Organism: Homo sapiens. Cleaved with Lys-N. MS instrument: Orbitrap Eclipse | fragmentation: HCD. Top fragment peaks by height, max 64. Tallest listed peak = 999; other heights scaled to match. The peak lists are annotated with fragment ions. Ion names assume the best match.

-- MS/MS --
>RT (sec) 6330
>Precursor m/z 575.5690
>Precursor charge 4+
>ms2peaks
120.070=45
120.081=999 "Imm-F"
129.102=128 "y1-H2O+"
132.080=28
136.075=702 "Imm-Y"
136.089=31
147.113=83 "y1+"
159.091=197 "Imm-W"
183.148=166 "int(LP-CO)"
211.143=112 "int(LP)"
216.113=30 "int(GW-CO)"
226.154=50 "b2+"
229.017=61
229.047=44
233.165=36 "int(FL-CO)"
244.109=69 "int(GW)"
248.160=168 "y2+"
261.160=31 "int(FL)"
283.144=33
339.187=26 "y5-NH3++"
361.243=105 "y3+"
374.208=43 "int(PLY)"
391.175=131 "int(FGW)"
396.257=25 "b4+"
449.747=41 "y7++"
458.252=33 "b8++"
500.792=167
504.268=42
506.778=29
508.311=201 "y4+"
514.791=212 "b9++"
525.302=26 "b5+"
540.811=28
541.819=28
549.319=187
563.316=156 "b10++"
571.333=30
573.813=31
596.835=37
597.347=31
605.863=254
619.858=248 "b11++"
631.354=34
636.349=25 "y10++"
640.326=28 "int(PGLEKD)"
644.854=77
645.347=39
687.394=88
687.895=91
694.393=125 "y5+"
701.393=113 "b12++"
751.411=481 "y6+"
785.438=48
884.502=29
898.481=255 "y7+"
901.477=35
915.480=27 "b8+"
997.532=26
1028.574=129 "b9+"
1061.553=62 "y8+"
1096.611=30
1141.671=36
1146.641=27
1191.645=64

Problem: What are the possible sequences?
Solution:
1. KPGLEKDFLPLYFGWFLTK (confident)

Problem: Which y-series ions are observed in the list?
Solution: y1, y2, y3, y4, y5, y6, y7, y8 and y10.

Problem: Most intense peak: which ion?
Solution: m/z 120.081 is identified as Imm-F, representing the immonium ion of phenylalanine.

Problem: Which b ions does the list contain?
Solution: b2, b4, b5, b8, b9, b10, b11 and b12.